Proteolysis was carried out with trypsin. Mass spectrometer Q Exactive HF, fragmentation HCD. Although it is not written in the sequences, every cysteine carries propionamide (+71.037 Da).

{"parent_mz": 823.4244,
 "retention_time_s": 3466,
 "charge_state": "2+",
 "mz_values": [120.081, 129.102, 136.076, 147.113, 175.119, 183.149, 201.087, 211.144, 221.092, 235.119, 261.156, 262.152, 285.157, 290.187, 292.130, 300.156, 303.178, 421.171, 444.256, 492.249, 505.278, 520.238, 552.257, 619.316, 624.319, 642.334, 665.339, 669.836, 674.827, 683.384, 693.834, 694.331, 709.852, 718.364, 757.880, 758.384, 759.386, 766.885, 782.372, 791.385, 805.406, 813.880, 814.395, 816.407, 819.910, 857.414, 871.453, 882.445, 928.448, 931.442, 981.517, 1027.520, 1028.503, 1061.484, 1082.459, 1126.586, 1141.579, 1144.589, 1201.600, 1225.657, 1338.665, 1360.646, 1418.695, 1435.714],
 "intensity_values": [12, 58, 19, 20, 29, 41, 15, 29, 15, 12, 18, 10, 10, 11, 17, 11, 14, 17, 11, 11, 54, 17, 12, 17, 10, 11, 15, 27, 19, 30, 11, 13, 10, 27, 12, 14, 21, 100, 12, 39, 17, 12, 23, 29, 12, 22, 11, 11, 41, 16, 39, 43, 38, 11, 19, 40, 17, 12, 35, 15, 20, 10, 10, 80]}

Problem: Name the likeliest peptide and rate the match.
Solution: LPPHGYPLEHPFNK
Confidence: very high, 99%
Close rivals: none found

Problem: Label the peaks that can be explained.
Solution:
y1	147.113
y2	261.156
y4	505.278
y5	642.334
y8	981.517
y9	1144.589
y10	1201.600
y11	1338.665
y11(2+)	669.836
y12	1435.714
y12(2+)	718.364
y13(2+)	766.885
b2	211.144
b6	665.339
b10	1141.579
y1-18	129.102
y12-17	1418.695
y12-17(2+)	709.852
y13-18(2+)	757.880
b3-18	290.187
a2	183.149
int. GY	221.092
int. PH	235.119
int. PPHGY	552.257
immonium F	120.081
immonium Y	136.076
y13-18(2+)+i	758.384

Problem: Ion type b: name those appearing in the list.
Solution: b2, b6 and b10.

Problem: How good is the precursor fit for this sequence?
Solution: Computed m/z 823.4279, giving -4.3 ppm error.

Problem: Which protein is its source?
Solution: Set1/Ash2 histone methyltransferase complex subunit ASH2 (ASH2L, Q9UBL3), residues 325 to 338.